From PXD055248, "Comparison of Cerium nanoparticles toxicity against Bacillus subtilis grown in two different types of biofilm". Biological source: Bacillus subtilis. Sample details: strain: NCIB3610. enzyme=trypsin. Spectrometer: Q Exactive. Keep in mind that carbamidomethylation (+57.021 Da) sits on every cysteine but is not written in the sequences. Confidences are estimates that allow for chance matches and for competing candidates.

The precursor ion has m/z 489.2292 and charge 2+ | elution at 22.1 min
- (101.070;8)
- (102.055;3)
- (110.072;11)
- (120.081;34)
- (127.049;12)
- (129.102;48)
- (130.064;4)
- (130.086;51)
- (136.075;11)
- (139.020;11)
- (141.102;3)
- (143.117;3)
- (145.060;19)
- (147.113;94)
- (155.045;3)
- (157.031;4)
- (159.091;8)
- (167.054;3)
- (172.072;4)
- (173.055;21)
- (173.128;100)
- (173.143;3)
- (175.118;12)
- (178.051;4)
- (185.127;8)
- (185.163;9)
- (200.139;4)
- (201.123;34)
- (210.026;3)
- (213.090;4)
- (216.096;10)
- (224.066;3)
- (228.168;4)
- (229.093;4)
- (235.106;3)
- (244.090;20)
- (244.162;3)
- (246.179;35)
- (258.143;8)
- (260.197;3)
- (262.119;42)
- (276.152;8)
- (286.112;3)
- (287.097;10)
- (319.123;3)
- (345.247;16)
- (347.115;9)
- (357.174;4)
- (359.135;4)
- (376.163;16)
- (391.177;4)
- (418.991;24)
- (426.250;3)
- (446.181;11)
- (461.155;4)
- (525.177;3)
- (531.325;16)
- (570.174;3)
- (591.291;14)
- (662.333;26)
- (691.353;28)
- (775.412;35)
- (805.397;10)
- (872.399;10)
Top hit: DGNCWVVK
Confidence: almost certain
Monoisotopic mass: 976.4437 Da | Precursor mass error: +0.2 ppm | Bonds covered: 6 of 7 | From protein: Spore coat protein G (cotG, P39801) | Species: Bacillus subtilis | Observed mass: 976.444 Da
Labelled peaks:
ion	m/z
y1	147.113
y2	246.179
y3	345.247
y4	531.325
y5	691.353
y6	805.397
b2	173.055
b3	287.097
y1-H2O	129.102
y1-NH3	130.086
y2-H2O	228.168
b2-H2O	155.045
a2	145.060
CWV internal	446.181
NCW internal	461.155
Imm-W	159.091
Apparently also in the isolation window: TVIASLDEK [z=2] - b2 201.123, y2 276.152, y3 391.177, y5 591.291, y6 662.333, y7 775.412